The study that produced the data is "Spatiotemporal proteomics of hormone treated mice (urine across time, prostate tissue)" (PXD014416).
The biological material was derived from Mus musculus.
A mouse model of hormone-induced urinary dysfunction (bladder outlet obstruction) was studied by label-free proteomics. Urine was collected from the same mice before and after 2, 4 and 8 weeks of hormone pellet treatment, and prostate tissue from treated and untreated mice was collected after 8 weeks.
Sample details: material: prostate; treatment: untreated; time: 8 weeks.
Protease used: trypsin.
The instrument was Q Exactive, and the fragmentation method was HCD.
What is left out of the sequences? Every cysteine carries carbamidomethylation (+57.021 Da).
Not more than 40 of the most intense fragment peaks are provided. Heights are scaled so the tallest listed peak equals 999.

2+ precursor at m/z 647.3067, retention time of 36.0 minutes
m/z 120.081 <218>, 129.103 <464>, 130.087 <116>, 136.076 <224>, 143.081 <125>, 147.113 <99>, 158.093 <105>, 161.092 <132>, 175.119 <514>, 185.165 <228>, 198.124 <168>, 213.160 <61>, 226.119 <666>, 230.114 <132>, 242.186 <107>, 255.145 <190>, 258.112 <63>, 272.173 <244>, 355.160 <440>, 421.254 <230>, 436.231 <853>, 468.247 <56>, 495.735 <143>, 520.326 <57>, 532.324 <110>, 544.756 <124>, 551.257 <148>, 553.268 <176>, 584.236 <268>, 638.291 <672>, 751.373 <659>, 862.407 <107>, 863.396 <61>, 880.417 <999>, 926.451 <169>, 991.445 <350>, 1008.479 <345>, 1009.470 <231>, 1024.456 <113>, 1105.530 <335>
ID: STPQEISDGGFR, probability 99%
Formula: C54H84N16O21
Error: -0.7 ppm
Explained intensity: 69%
Bond coverage: 8 of 11
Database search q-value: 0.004
Taxon: Mus musculus
Precursor neutral mass: 1292.599 Da
Termini: one end was not made by the enzyme
Matched peaks:
m/z 120.081 <218> immonium F, 129.103 <464> ?, 130.087 <116> ?, 136.076 <224> ?, 143.081 <125> ?, 147.113 <99> ?, 158.093 <105> y1-NH3+, 161.092 <132> a2+, 175.119 <514> y1+, 185.165 <228> ?, 198.124 <168> int(PQ-CO), 213.160 <61> ?, 226.119 <666> int(PQ), 230.114 <132> ?, 242.186 <107> ?, 255.145 <190> ?, 258.112 <63> ?, 272.173 <244> ?, 355.160 <440> int(PQE), 421.254 <230> ?, 436.231 <853> y4+, 468.247 <56> int(PQEI), 495.735 <143> y9-H2O++, 520.326 <57> ?, 532.324 <110> ?, 544.756 <124> y10-NH3++, 551.257 <148> y5+, 553.268 <176> y10++, 584.236 <268> ?, 638.291 <672> y6+, 751.373 <659> y7+, 862.407 <107> y8-H2O+, 863.396 <61> y8-NH3+, 880.417 <999> y8+, 926.451 <169> ?, 991.445 <350> y9-NH3+, 1008.479 <345> y9+, 1009.470 <231> ?, 1024.456 <113> ?, 1105.530 <335> y10+